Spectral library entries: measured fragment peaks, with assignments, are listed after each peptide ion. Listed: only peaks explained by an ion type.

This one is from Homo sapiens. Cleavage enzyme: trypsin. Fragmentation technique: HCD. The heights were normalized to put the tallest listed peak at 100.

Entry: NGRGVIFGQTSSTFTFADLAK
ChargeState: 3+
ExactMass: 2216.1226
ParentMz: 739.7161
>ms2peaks
597.348 [100.0%] <b6>
744.415 [71.7%] <b7>
912.484 [70.9%] <y8>
929.496 [67.5%] <b9>
765.419 [64.6%] <y7>
1187.598 [63.5%] <y11>
1100.563 [61.6%] <y10>
801.438 [55.3%] <b8>
1013.531 [49.0%] <y9>
484.263 [37.5%] <b5>
1288.642 [37.3%] <y12>
664.368 [36.4%] <y6>
569.351 [22.6%] <a6>
218.150 [21.0%] <y2>
517.300 [18.6%] <y5>
446.264 [18.2%] <y4>
901.507 [16.8%] <a9>
515.773 [15.6%] <b10^2>
506.772 [15.6%] <b10-H2O^2>
716.422 [14.6%] <a7>
186.088 [14.5%] <int. GQ>
331.234 [13.9%] <y3>
1030.538 [13.5%] <b10>
507.268 [13.3%] <y9^2>
333.157 [10.8%] <int. FGQ>
221.129 [10.4%] <int. TF-CO>
456.266 [10.2%] <a5>
550.286 [9.6%] <b11-H2O^2>
249.123 [9.5%] <int. TF>
1082.563 [9.2%] <y10-H2O>
Posterior probability: 99%

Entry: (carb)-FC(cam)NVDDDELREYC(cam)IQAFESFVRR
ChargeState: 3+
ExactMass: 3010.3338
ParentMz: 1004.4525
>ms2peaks
998.773 [100.0%] <parent-NH3^3>
175.119 [55.1%] <y1>
163.086 [40.9%] <a1>
332.697 [40.3%] <y5^2>
1216.051 [36.4%] <y19-NH3^2>
133.043 [32.1%] <C(cam) immonium>
120.080 [29.1%] <F immonium>
1322.613 [27.3%] <y21-NH3^2>
275.080 [26.8%] <int. C(cam)N>
351.111 [26.0%] <b2>
1110.036 [23.4%] <y17^2 isotope>
1158.538 [19.4%] <y18-NH3^2>
1224.568 [17.7%] <y19^2>
191.081 [16.2%] <b1>
1402.623 [15.7%] <y22-NH3^2>
1043.510 [15.1%] <y16-NH3^2>
1265.589 [15.1%] <y20-NH3^2>
374.146 [14.2%] <int. C(cam)NV>
1101.025 [13.3%] <y17-NH3^2>
941.092 [13.1%] <y22^3>
994.503 [12.9%] <y8-NH3>
923.472 [12.8%] <y7-NH3>
793.431 [12.6%] <y6>
1011.532 [12.3%] <y8>
887.745 [12.2%] <y21^3>
1052.026 [11.6%] <y16^2>
647.363 [11.3%] <y5-NH3>
1109.531 [11.0%] <y17^2>
922.443 [10.6%] <y14-NH3^2>
940.492 [10.4%] <y7>
1215.555 [10.2%] <y19-H2O^2>
978.988 [10.1%] <y15-NH3^2>
788.387 [9.2%] <y12^2>
470.752 [9.0%] <y7^2>
776.402 [9.0%] <y6-NH3>
706.858 [8.5%] <y11^2>
664.387 [8.4%] <y5>
1122.558 [8.1%] <y9-NH3>
448.129 [7.3%] <b3-NH3>
Posterior probability: 99%

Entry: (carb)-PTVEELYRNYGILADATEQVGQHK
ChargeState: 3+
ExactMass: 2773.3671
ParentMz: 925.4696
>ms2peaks
1365.643 [100.0%] <b11>
1183.575 [81.5%] <y11>
1112.527 [79.3%] <y10>
1478.726 [66.2%] <b12>
1296.661 [49.8%] <y12>
997.493 [47.4%] <y9>
469.250 [38.8%] <y4>
1217.596 [36.6%] <y21^2>
323.172 [32.0%] <b3-H2O>
341.182 [31.2%] <b3>
284.172 [30.6%] <y2>
229.118 [29.8%] <int. VE>
1032.525 [27.7%] <b8 isotope>
1031.514 [27.3%] <b8>
568.324 [26.0%] <y5>
242.114 [25.3%] <b2>
1145.556 [25.2%] <b9>
825.417 [23.8%] <y7>
599.263 [23.3%] <b5>
224.104 [22.3%] <b2-H2O>
1208.606 [14.8%] <y21-H2O^2>
1153.571 [13.7%] <b20^2>
1591.797 [13.5%] <b13>
683.325 [13.4%] <b11^2>
1144.566 [13.4%] <b20-H2O^2>
1095.542 [13.0%] <b19-NH3^2>
1466.751 [11.5%] <y14>
674.317 [10.8%] <b11-H2O^2>
679.352 [9.9%] <y6-NH3>
Posterior probability: 90%